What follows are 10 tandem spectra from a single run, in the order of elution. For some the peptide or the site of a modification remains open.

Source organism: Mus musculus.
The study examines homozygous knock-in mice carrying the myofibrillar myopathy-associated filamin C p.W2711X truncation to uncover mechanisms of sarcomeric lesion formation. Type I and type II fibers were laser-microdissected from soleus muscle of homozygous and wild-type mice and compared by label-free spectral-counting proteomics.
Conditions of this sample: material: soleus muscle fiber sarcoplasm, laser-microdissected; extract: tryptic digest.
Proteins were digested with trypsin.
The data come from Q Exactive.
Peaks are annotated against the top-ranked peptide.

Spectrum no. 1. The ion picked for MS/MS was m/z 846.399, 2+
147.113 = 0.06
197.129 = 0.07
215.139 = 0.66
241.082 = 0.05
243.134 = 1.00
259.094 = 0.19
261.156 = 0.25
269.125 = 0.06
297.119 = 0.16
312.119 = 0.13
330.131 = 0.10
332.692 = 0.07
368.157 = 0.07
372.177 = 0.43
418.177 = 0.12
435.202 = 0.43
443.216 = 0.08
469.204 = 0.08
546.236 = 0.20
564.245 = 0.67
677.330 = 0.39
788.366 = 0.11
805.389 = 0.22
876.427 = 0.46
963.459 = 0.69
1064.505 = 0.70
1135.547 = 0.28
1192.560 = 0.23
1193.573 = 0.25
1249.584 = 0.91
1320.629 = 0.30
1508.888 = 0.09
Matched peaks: 147.11: y1; 215.14: a2; 241.08: int. EE-H2O; 243.13: b2; 259.09: int. EE; 261.16: y2; 312.12: int. EEA-H2O; 330.13: int. EEA; 372.18: b3; 443.22: b4; 677.33: y5; 788.37: y6-NH3; 805.39: y6; 876.43: y7; 963.46: y8; 1064.51: y9; 1135.55: y10; 1192.56: y11; 1193.57: y11 iso1; 1249.58: y12; 1320.63: y13
Match: LEEAGGATSAQVE[+57.0215]MNK
Certainty: 0.40
Other contenders: LEEAGGATSAQVEM[+57.0215]NK 0.35
Positional isomers that this scan does not fully resolve.

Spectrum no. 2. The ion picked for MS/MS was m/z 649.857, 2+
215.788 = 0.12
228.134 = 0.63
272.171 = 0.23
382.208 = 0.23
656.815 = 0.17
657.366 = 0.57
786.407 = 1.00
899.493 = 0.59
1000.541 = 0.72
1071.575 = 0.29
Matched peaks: 228.13: b2; 272.17: y2; 382.21: b4-H2O; 657.37: y5; 786.41: y6; 1000.54: y8; 1071.58: y9
Match: INATLETK[+27.9949]QPR
Certainty: 0.85
Other contenders: none

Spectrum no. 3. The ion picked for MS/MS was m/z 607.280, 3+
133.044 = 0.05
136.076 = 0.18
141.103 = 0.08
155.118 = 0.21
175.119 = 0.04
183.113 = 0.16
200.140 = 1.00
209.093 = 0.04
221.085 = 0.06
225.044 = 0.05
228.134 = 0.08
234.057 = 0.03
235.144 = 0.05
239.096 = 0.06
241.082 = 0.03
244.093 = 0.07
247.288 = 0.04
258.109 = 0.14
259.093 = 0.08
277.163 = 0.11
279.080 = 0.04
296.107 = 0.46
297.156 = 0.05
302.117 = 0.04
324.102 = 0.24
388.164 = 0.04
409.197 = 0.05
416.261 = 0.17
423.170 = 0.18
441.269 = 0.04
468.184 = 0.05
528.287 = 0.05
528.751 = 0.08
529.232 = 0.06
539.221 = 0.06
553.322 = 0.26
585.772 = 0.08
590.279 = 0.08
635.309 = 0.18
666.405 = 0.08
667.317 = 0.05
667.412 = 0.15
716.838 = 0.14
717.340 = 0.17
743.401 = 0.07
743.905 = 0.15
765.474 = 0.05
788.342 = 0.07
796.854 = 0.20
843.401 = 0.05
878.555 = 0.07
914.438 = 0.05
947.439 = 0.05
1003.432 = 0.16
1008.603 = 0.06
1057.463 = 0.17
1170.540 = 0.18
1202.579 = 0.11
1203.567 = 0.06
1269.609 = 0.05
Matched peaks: 133.04: C(cam) immonium; 136.08: Y immonium; 200.14: a2; 228.13: b2; 244.09: int. GDA; 258.11: y2-H2O; 259.09: y2-NH3; 388.16: b3; 423.17: int. C[+57.0215]YV; 468.18: int. TH[+57.0215]GD; 529.23: y9(2+); 585.77: y10(2+); 590.28: y5; 635.31: y11(2+); 716.84: y12(2+); 717.34: y12(2+) iso1; 788.34: y13-NH3(2+); 796.85: y13(2+); 1057.46: y9; 1170.54: y10; 1269.61: y11
Match: NIC[+57.0215]YVITH[+57.0215]GDAKDQE
Certainty: 0.35
Other contenders: NIC[+57.0215]YVITHGD[+57.0215]AKDQE 0.05
Positional isomers that this scan does not fully resolve.

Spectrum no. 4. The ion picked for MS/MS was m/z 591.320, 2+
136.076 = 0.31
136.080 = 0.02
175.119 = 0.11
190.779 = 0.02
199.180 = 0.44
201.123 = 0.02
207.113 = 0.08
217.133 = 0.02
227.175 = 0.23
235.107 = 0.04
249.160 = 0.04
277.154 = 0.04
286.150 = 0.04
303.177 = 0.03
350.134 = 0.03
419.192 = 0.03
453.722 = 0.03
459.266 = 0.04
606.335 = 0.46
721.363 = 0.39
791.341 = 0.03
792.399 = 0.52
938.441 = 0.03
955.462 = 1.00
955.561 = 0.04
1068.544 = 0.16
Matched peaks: 136.08: Y immonium; 175.12: y1; 199.18: a2; 207.11: int. YA-CO; 227.18: b2; 235.11: int. YA; 249.16: int. LY-CO; 277.15: int. LY; 286.15: y2-NH3; 303.18: y2; 350.13: int. YAD; 419.19: int. DFK[+27.9949]; 459.27: y3; 606.34: y4; 721.36: y5; 792.40: y6; 938.44: y7-NH3; 955.46: y7; 1068.54: y8
Match: ILYADFK[+27.9949]QR
Certainty: 0.90
Other contenders: none

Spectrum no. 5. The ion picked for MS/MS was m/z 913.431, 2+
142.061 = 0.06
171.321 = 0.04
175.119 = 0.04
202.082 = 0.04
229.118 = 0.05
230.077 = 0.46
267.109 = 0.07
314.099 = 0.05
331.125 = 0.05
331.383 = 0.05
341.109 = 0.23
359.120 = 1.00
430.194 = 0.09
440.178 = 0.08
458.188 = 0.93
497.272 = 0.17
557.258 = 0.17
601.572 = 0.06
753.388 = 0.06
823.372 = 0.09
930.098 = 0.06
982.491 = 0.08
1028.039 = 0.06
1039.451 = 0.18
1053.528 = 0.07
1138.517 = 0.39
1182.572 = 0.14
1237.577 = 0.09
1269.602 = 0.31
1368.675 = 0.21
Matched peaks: 202.08: a2; 229.12: int. EV; 230.08: b2; 267.11: int. HE; 331.13: a3; 341.11: b3-H2O; 359.12: b3; 430.19: a4; 440.18: b4-H2O; 458.19: b4; 497.27: y4; 557.26: b5; 753.39: y6; 982.49: y8; 1053.53: y9; 1182.57: y10; 1269.60: y11; 1368.68: y12
Match: [+57.0215]-DGEVVSEATQQQHEVL
Certainty: 0.70
Other contenders: none

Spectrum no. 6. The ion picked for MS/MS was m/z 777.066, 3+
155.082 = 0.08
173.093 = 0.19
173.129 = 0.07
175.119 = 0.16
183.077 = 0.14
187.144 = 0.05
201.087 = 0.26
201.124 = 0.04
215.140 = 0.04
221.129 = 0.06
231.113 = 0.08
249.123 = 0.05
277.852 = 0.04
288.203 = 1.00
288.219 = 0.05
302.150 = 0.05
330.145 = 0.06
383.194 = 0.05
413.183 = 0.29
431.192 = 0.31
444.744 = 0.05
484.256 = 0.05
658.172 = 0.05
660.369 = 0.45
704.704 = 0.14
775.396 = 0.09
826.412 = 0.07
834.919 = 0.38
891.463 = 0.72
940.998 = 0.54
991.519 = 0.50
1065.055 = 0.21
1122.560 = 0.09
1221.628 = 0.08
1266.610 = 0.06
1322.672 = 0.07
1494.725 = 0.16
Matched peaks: 173.09: a2; 173.13: int. TV-CO; 175.12: y1; 183.08: b2-H2O; 201.09: b2; 201.12: int. TV; 221.13: int. FT-CO; 231.11: int. FT-H2O; 249.12: int. FT; 288.20: y2; 330.15: b3-H2O; 431.19: b4-H2O; 444.74: y7(2+); 660.37: y5; 775.40: y6; 826.41: b15-H2O(2+); 834.92: y14(2+); 891.46: y15(2+); 941.00: y16(2+); 991.52: y17(2+); 1065.06: y18(2+)
Match: EAFTVIDQNRD[-18.0106]GIIDKEDLR
Certainty: 0.40
Other contenders: EAFTVID[-18.0106]QNRDGIIDKEDLR 0.40
Positional isomers that this scan does not fully resolve.

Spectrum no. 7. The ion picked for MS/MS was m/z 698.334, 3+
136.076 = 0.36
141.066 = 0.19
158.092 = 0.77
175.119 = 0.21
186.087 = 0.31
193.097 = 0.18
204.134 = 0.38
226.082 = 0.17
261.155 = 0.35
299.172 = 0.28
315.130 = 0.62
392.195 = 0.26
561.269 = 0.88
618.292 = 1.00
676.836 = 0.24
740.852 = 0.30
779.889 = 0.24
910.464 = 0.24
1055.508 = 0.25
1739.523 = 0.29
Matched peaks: 136.08: Y immonium; 158.09: a2; 186.09: b2; 204.13: y1; 261.16: y2; 299.17: int. NAI; 315.13: b3; 392.20: y3; 618.29: y5; 740.85: y12(2+)
Match: NAENAIEALKEYEPEMGK[+57.0215]
Certainty: 0.20
Other contenders: NAENAIEALKEYEPEM[+57.0215]GK 0.05
Positional isomers that this scan does not fully resolve.

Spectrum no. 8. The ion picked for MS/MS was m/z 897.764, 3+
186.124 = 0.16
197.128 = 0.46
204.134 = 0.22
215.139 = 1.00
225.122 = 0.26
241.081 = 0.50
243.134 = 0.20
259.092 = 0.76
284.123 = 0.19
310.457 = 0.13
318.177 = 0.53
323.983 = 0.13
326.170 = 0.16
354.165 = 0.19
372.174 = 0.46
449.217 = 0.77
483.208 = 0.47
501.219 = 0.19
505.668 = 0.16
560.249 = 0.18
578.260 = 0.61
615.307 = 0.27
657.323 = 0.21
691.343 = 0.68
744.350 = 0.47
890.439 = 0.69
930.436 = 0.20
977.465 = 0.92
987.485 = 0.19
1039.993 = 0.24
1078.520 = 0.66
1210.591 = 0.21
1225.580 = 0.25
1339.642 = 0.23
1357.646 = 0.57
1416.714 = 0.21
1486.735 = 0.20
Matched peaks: none made
Match: no confident match

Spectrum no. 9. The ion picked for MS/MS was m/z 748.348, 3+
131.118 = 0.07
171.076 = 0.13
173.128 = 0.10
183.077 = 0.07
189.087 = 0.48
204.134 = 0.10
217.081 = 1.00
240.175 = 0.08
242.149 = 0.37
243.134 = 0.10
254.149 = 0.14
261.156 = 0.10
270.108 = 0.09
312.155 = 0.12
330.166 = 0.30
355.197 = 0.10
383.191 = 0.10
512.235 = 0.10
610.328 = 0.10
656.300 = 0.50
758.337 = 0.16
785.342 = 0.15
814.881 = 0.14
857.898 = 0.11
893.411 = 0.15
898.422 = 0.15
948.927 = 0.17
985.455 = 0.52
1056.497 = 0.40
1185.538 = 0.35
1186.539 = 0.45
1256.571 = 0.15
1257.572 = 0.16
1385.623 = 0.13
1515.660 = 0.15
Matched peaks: 189.09: a2; 204.13: y2; 217.08: b2; 242.15: int. LQ; 243.13: int. EL; 312.16: b3-H2O; 330.17: b3; 512.24: b5-NH3; 656.30: y5; 785.34: y6; 857.90: y15(2+); 893.41: y16(2+); 898.42: y7; 948.93: y17-NH3(2+); 985.46: y8; 1056.50: y9; 1185.54: y10; 1186.54: y10 iso1; 1256.57: y11; 1257.57: y11 iso1; 1385.62: y12
Match: SELQASLEEAEASLEH[+57.0215]EEGK
Certainty: 0.45
Other contenders: SELQASLEEAEASLEHE[+57.0215]EGK 0.10; SELQASLEEAEASLEHEE[+57.0215]GK 0.10; SELQASLEEAEASLEHEEGK[+57.0215] 0.10
Positional isomers that this scan does not fully resolve.

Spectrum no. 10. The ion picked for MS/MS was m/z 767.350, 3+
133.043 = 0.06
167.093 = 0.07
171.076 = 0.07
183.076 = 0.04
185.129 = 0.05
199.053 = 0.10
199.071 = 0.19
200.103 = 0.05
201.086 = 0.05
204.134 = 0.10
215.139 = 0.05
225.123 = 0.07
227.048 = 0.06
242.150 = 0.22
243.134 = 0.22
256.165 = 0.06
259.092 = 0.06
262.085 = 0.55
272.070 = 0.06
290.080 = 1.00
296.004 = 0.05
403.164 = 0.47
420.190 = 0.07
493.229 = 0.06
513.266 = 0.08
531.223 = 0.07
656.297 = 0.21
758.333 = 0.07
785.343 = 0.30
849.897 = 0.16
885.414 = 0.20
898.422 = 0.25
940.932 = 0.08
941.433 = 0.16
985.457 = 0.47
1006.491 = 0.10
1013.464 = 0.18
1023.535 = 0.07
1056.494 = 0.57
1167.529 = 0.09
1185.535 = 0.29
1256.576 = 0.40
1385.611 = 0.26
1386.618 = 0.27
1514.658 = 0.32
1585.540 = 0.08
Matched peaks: 133.04: a1; 167.09: y3(2+); 183.08: int. EA-H2O; 185.13: int. AL; 200.10: int. QA; 201.09: int. EA; 204.13: y2; 215.14: int. EL-CO; 225.12: int. EL-H2O; 242.15: int. LQ; 243.13: int. EL; 256.17: int. AAL; 259.09: int. EE; 262.09: a2; 272.07: b2-H2O; 290.08: b2; 403.16: b3; 493.23: y8(2+); 531.22: b4; 656.30: y5; 785.34: y6; 849.90: y15(2+); 885.41: y16(2+); 898.42: y7; 940.93: y17-NH3(2+); 941.43: y17-NH3(2+) iso1; 985.46: y8; 1056.49: y9; 1167.53: y10-H2O; 1185.54: y10; 1256.58: y11; 1385.61: y12; 1386.62: y12 iso1; 1514.66: y13
Match: C[+57.0215]ELQAALEEAEASLEH[+57.0215]EEGK
Certainty: 0.30
Other contenders: C[+57.0215]EIQAALEEAEASLEH[+57.0215]EEGK 0.30; C[+57.0215]ELQAALEEAEASLEHE[+57.0215]EGK 0.05; C[+57.0215]ELQAALEEAEASLEHEE[+57.0215]GK 0.05